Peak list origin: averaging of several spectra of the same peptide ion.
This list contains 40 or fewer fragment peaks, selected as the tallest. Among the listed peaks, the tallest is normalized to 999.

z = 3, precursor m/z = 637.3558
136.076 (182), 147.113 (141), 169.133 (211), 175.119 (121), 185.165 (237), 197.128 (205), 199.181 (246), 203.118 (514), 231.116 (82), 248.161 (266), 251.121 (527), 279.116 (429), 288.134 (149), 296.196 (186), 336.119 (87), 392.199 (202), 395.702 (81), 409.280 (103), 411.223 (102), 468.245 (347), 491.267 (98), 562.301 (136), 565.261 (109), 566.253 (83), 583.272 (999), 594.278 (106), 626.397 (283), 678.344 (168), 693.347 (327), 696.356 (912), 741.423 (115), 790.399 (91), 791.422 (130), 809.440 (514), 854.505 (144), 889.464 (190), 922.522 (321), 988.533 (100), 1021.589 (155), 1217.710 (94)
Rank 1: FMLVMAPVVLLIN[+0.9840]GYTK, 0.99
Elemental formula: C91H148N18O22S2 | Theoretical neutral mass: 1909.0457 Da | Protein: Magnesium-transporting ATPase, P-type 1 (mgtA, P0ABB8) | Protein's organism: Escherichia coli | Residues the ladder does not order: F1-M2, M5-A6
Peaks accounted for:
136.076 Y immonium
147.113 y1
169.133 int(PV-CO)
197.128 int(PV)
203.118 int(VM-CO)
231.116 int(VM)
248.161 y2
251.121 a2
279.116 b2
296.196 int(PVV)
336.119 int(N[+0.9840]GY)
392.199 b3
409.280 int(PVVL)
411.223 y3
468.245 y4
491.267 b4
565.261 y5-H2O
583.272 y5
678.344 y6-H2O
693.347 b6
696.356 y6
790.399 b7
791.422 y7-H2O
809.440 y7
889.464 b8
922.522 y8
988.533 b9
1021.589 y9
1217.710 y11

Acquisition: Material from Escherichia coli was analysed. Note that fragmentation was by HCD.